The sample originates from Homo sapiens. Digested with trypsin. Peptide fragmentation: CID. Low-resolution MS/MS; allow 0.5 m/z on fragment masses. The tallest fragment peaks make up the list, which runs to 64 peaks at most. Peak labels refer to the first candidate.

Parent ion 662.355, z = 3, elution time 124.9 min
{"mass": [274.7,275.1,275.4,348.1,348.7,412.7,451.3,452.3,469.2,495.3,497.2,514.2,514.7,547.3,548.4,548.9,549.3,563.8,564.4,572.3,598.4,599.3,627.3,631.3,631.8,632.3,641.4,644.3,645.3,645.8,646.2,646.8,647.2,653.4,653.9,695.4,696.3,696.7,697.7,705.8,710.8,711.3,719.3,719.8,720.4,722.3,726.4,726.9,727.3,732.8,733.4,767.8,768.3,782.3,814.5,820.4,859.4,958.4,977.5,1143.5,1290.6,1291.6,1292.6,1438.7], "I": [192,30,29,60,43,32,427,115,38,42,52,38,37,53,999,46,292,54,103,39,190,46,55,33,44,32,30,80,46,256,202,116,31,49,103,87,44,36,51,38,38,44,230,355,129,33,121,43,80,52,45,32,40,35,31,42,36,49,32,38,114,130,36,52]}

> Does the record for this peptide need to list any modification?
Yes. Present: a TMTpro tag on K15.

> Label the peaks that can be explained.
451.3 [y1 +K[+304.2071]], 548.4 [y2 +P], 274.7 [y2++], 695.4 [y3 +F], 514.2 [y6++ +ANF], 631.3 [b6], 859.4 [b8 +DL], 958.4 [b9 +V], 1143.5 [b11 +AN], 572.3 [b11++], 1290.6 [b12 +F], 645.8 [b12++], 719.8 [b13++ +F], 767.8 [b14++ +P], 452.3 [y1 M+1], 696.3 [y3 M+1]

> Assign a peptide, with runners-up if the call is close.
ITSEAEDLVANFFPK[+304.2071]
Confidence: high
Other contenders: n/a

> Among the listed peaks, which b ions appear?
b6, b8, b9, b11, b12, b13 and b14.

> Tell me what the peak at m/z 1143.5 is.
Peak at m/z 1143.5, assigned b11: the first 11 residues (ITSEAEDLVAN), charge 1+.

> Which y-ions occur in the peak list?
y1, y2, y3 and y6.